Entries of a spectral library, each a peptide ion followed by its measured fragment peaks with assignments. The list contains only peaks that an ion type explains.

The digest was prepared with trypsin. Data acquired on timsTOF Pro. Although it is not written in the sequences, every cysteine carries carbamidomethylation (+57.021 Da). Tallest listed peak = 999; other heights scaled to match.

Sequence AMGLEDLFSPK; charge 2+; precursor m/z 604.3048
244.163 99 y2
260.105 57 b3
302.151 21 MGL internal
313.184 20 y3-18
331.196 213 y3
358.160 55 LED internal
415.180 116 GLED internal
460.254 50 y4-18
463.220 22 DLFS internal
478.263 164 y4
505.229 34 EDLF internal
591.347 187 y5
688.356 41 y6-18
706.375 350 y6
817.407 72 y7-18
835.419 598 y7
948.502 177 y8
987.513 72 y9-18
1005.522 999 y9
1136.563 23 y10
Certainty: 99%